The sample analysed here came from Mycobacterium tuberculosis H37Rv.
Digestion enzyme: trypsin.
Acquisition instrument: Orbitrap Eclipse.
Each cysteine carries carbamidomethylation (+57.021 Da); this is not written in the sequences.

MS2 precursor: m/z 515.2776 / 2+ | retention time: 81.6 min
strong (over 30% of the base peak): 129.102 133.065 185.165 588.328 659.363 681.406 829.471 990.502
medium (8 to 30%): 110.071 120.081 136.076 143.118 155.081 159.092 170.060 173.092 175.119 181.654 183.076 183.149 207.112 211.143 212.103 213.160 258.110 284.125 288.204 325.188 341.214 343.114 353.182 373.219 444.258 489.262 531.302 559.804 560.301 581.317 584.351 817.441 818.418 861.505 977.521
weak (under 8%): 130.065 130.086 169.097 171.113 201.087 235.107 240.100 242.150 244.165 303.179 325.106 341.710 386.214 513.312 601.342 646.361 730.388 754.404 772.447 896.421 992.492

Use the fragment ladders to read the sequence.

Neutral mass 1028.541 Da (precursor m/z 515.2776, 2+).

The y ladder begins at 19.018 (water plus a proton) and is read from the C-terminus:
y1 175.119: +156.101 = R
y2 288.204: +113.085 = L/I
y4 531.302: +243.098 = possibly D + Q, or E + N, or G + W
y5 588.328: +57.026 = G
y6 659.363: +71.035 = A
y7 772.447: +113.084 = L/I
y8 829.471: +57.024 = G
Gap between the last y ion and the whole peptide (MH+): 200.08 = possibly A + E

b ions, from the N-terminus, starting at a proton (1.007):
b2 201.087: +200.080 = possibly A + E
b3 258.110: +57.023 = G

Result: (200.080 Da)GLAG(243.098 Da)LR, incomplete where a mass is shown. Each L may be isoleucine.

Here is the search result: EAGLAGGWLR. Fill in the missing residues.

The gap of 200.080 is EA, calculated 200.080.
The gap of 243.098 is GW, calculated 243.101.
Whole peptide: calculated 1028.540 Da, measured 1028.541.

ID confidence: very high
Peak identities: immonium W 159.092; a2 173.092; y1 175.119; b2-H2O 183.076; b2 201.087; b3-H2O 240.100; int AGL 242.150; b3 258.110; y2 288.204; b4-H2O 353.182; y4 531.302; y5 588.328; y6 659.363; y7 772.447; y8 829.471
Likely also present: WTNEHTAELPADLHAPTR, 4+, precursor 515.51. Ions: y3 373.219; y4 444.258; y5 581.317; y9 977.521